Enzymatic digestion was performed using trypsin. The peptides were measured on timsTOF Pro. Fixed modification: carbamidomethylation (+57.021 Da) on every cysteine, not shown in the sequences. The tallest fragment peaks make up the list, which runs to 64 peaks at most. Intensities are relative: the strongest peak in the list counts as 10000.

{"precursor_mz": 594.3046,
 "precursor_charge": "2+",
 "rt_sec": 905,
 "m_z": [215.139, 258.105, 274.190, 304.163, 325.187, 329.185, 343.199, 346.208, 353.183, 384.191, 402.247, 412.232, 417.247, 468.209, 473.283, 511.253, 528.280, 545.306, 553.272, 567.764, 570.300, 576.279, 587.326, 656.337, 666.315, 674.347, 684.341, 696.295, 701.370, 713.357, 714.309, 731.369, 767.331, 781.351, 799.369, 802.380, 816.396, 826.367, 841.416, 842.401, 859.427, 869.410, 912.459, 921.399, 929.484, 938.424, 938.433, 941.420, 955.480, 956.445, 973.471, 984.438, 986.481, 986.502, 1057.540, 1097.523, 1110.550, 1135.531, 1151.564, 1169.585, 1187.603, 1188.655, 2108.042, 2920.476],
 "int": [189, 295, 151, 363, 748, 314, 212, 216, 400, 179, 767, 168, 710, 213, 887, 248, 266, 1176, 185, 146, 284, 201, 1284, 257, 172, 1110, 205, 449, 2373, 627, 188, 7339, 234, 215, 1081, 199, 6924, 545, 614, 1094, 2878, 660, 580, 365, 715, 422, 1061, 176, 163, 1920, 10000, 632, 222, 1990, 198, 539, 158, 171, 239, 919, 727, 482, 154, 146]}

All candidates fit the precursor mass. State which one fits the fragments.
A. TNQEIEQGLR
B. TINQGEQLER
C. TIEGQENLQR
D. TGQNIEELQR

(B)
Matched b and y ions stand at 1 for A, 9 for B, 2 for C and 2 for D.

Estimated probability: 99%
Explained peaks:
* 215.139 = b2
* 304.163 = y2
* 329.185 = b3
* 417.247 = y3
* 528.280 = y4-NH3
* 545.306 = y4
* 656.337 = y5-H2O
* 674.347 = y5
* 713.357 = y6-H2O
* 731.369 = y6
* 841.416 = y7-H2O
* 842.401 = y7-NH3
* 859.427 = y7
* 956.445 = y8-NH3
* 973.471 = y8
* 1187.603 = prec
Probable co-eluting peptide: EAGIDNNAQVR [z=2] - y2 274.190, y3 402.247, y4 473.283, y5 587.326, y6 701.370, b7 714.309, y7 816.396, y8 929.484, y9 986.502, y10 1057.540